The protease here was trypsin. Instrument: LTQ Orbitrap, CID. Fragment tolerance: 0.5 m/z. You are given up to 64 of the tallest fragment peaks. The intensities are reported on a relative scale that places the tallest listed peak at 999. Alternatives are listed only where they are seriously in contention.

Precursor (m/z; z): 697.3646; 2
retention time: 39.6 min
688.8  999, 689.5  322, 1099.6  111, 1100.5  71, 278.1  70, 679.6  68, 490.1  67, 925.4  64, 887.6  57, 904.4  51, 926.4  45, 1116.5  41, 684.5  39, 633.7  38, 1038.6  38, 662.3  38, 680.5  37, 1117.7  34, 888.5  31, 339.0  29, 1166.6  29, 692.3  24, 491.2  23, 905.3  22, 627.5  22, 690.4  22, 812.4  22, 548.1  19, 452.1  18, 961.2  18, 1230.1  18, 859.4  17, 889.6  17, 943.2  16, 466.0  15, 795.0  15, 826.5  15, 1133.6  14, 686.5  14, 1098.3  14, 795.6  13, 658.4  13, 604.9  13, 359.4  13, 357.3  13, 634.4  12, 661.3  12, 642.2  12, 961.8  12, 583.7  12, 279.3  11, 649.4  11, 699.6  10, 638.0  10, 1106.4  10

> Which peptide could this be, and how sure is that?
QVGAILQGHPDMK
Reliability: 99%

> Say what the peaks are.
278.1 [y2] | 490.1 [y4] | 491.2 [y4 isotope] | 627.5 [y5] | 688.8 [p-H2O++] | 692.3 [b7-H2O] | 812.4 [y7] | 904.4 [b9] | 905.3 [b9 isotope] | 925.4 [y8] | 926.4 [y8 isotope] | 1038.6 [y9] | 1099.6 [b11-NH3] | 1100.5 [b11-NH3 isotope] | 1116.5 [b11] | 1117.7 [b11 isotope] | 1166.6 [y11]

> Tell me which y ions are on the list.
y2, y4, y5, y7, y8, y9 and y11.